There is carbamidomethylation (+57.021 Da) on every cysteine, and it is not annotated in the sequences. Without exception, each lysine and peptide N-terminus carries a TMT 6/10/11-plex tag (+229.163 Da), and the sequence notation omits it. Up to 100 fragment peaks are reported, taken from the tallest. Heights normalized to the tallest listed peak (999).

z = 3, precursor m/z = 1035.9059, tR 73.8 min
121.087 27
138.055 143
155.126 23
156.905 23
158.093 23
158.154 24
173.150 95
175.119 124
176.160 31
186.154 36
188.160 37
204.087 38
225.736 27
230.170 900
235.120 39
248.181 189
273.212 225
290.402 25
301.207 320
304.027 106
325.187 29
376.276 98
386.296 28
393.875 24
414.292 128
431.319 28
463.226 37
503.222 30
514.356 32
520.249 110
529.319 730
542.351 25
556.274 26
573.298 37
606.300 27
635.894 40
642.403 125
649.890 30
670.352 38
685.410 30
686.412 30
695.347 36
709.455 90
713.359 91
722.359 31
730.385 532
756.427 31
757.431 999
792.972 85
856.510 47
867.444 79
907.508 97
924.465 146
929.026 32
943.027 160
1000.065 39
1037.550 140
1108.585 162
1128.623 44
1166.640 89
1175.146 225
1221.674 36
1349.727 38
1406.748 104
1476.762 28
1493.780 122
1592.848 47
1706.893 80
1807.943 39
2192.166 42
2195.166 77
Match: ALDLDPSKTNVSGGAIALGHPLGGSGSR
Confidence: almost certain
Calculated mass: 3104.6984 Da; Intensity explained: 78%; Cleavages seen: 21 of 27; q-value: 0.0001; Protein: 3-ketoacyl-CoA thiolase, mitochondrial (Acaa2, Q8BWT1); Species: Mus musculus; Measured neutral mass: 3104.696 Da; Stretches of unproven order: P6-K8, P21-L22, G24-S27
Ion assignments:
- 175.119: y1
- 463.226: y5
- 520.249: y6
- 730.385: y8
- 867.444: y9
- 924.465: y10
- 1037.550: y11
- 1108.585: y12
- 1221.674: y13
- 1349.727: y15
- 1406.748: y16
- 1493.780: y17
- 1592.848: y18
- 1706.893: y19
- 1807.943: y20
- 1175.146: y23^2
- 301.207: b1
- 414.292: b2
- 529.319: b3
- 642.403: b4
- 757.431: b5
- 649.890: b8^2
- 907.508: b14^2
- 943.027: b15^2
- 158.093: y1-NH3
- 503.222: y6-NH3
- 713.359: y8-NH3
- 1476.762: y17-NH3
- 1166.640: y23-NH3^2
- 273.212: a1
- 386.296: a2
- 235.120: int(HP)
- 325.187: int(PLGG)
- 542.351: int(PSK)
- 856.510: int(PSKTNV)
- 230.170: intact tag

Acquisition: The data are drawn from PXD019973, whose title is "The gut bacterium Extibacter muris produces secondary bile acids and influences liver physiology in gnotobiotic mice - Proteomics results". The sample under study is from Mus musculus. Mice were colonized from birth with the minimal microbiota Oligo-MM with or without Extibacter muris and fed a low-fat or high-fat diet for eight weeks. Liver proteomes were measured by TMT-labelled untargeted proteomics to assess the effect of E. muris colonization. The peptides come from proteins digested with trypsin. Instrument used: Q Exactive HF.